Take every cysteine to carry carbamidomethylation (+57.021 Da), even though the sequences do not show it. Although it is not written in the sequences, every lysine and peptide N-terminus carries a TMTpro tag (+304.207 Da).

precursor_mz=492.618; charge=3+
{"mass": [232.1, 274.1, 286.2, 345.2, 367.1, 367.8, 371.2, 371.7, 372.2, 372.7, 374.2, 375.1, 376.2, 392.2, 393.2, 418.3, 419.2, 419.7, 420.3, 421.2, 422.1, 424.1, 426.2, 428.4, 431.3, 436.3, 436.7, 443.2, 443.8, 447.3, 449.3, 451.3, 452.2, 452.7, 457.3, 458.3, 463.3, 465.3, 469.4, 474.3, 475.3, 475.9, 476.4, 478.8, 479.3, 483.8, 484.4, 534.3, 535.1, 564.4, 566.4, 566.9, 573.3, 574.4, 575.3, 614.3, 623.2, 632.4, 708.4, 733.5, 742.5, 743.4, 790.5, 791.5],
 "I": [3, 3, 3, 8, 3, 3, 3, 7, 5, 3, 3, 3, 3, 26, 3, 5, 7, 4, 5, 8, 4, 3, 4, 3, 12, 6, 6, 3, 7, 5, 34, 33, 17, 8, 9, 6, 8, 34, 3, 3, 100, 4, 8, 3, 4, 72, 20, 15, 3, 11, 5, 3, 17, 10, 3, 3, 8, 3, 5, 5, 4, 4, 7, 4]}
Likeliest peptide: LEN[Deamidated]AGLDLLGR
Match probability: 85%
Formula: C58[13C]7H111N15[15N]2O21
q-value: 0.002
Measured neutral mass: 1474.832 Da
Order taken from the database: N3-A4, D7-L8, G10-R11
Identified fragments:
232.1,y2
345.2,y3
418.3,b1
452.7,b6^2+
465.3,y9^2+
573.3,y5
623.2,b9^2+
733.5,b4
790.5,b5
791.5,b5 isotope

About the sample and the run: Biological source: Streptomyces formicae. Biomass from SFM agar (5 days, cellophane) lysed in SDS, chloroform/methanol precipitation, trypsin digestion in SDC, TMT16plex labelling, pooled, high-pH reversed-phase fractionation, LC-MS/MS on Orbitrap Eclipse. Protease for the digest: trypsin. Spectra were recorded on Orbitrap Eclipse using CID fragmentation. Fragment m/z values are accurate only to about 0.5.